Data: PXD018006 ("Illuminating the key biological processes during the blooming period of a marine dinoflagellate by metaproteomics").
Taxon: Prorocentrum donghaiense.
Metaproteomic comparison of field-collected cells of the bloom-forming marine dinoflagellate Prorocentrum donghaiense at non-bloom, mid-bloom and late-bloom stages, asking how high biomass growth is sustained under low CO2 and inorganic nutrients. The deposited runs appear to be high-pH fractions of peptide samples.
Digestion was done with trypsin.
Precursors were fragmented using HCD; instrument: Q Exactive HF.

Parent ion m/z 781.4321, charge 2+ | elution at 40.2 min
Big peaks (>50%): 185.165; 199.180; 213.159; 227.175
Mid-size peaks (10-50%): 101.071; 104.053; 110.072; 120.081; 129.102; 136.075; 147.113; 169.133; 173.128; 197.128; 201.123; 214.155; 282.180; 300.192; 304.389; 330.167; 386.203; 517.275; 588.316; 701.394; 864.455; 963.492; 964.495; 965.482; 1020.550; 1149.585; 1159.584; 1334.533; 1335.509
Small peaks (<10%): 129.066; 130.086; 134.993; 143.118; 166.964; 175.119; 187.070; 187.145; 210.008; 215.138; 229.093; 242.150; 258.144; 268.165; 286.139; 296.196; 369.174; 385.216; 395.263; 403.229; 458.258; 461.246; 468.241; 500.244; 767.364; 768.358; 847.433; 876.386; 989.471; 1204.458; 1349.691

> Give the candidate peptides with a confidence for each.
  VLSLEGVYLANQQK | secure

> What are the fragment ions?
| m/z | ion |
|---|---|
| 101.071 | immonium Q |
| 129.102 | y(1)-H2O |
| 130.086 | y(1)-NH3 |
| 136.075 | immonium Y |
| 147.113 | y(1) |
| 173.128 | internal LS-CO |
| 185.165 | a(2) |
| 187.070 | internal EG |
| 201.123 | internal LS |
| 213.159 | b(2) |
| 258.144 | y(2)-NH3 |
| 282.180 | b(3)-H2O |
| 286.139 | internal EGV |
| 300.192 | b(3) |
| 330.167 | internal SLE |
| 386.203 | y(3)-NH3 |
| 395.263 | b(4)-H2O |
| 403.229 | y(3) |
| 500.244 | y(4)-NH3 |
| 517.275 | y(4) |
| 588.316 | y(5) |
| 701.394 | y(6) |
| 847.433 | y(7)-NH3 |
| 864.455 | y(7) |
| 1020.550 | y(9) |
| 1149.585 | y(10) |
| 1349.691 | y(12) |